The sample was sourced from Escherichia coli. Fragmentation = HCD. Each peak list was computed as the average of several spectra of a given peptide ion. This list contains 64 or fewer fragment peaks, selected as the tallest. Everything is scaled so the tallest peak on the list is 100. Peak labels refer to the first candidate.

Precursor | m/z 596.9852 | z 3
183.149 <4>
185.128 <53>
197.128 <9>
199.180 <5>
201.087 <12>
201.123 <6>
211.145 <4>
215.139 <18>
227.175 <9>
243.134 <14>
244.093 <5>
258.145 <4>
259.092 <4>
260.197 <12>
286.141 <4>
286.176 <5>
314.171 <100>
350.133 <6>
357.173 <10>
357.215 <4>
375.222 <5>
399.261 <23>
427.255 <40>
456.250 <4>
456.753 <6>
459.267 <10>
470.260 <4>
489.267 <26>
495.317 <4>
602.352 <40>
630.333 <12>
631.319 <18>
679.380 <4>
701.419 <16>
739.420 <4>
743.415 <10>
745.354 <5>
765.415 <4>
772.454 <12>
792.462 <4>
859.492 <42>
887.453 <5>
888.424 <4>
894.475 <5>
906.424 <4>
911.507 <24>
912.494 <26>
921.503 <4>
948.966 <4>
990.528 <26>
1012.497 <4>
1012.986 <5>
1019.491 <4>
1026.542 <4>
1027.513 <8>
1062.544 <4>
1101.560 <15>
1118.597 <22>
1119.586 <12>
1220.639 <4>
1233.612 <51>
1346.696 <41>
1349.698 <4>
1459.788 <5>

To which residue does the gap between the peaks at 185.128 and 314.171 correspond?
The gap amounts to 129.043; the matching residue is glutamate (E) at residue mass 129.043.

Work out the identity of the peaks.
- y2, 260.197
- y3, 375.222
- y4, 489.267
- y5, 602.352
- y6, 701.419
- y7, 772.454
- y8, 859.492
- b2, 185.128
- b3, 314.171
- b4, 427.255
- y3-H2O, 357.215
- b7-H2O, 765.415
- a3, 286.176
- a4, 399.261
- internal-IL-CO, 199.180
- internal-AE, 201.087
- internal-EI-CO, 215.139
- internal-IL, 227.175
- internal-EI, 243.134
- internal-DQ, 244.093
- internal-SAV, 258.145
- internal-LDQ, 357.173
- internal-LNDL, 456.250
- internal-ILDQ, 470.260

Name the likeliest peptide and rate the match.
LAEILDQM[+15.9949]SAVLNDLK
Estimated probability: 0.99

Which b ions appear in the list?
b2, b3 and b4.

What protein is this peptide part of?
Flagella synthesis protein FlgN (flgN, P43533), residues 4 to 19.

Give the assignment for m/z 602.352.
That peak, m/z 602.352, is y5: the last 5 residues (LNDLK), charge 1+.